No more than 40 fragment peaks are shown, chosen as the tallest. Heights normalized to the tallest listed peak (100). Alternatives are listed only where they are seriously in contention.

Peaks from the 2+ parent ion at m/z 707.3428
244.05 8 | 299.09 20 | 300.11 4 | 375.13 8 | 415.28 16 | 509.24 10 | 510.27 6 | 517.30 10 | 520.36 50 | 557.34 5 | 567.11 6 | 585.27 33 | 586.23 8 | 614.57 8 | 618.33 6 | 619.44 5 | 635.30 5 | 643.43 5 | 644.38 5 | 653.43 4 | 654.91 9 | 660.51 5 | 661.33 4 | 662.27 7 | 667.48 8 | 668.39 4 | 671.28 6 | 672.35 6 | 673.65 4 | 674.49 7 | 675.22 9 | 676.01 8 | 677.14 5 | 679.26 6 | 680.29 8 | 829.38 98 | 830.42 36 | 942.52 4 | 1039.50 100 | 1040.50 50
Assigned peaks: y5 = 517.30; y6 +T = 618.33; y8 +PN = 829.38; y8^2+ = 415.28; y9 +L = 942.52; y10 +P = 1039.50; y10^2+ = 520.36; b3 +GEG = 244.05; b4 +M = 375.13; b6 +PL = 585.27; b6-18 = 567.11; a6 = 557.34; b6 isotope = 586.23; y8 isotope = 830.42; y10 isotope = 1040.50
Peptide candidates: {"GEGMPLPNTGGLDR": "99%"}
Modified residues: none; Formula: C58H96N18O21S; Monoisotopic mass: 1412.6718 Da; Share of listed intensity explained: 72%; Cleavages seen: 6 of 13; From protein: Putative chaperone DNAJ protein (TCDM_04677, V5DH06); Protein positions: 138-151; Taxon: Trypanosoma cruzi; Residues the ladder does not order: G1-G3, P7-N8, G10-R14

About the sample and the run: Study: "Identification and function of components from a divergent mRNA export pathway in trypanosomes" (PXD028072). Organism: Trypanosoma cruzi Dm28c. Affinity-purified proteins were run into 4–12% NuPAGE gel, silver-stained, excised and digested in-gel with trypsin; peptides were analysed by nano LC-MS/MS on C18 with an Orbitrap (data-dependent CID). Recorded for this sample: strain: Dm28c; treatment: pull-down bait TcSub2. Digested with trypsin. The experiment used LTQ Orbitrap XL ETD as its mass spectrometer. Low-resolution MS/MS; allow 0.5 m/z on fragment masses.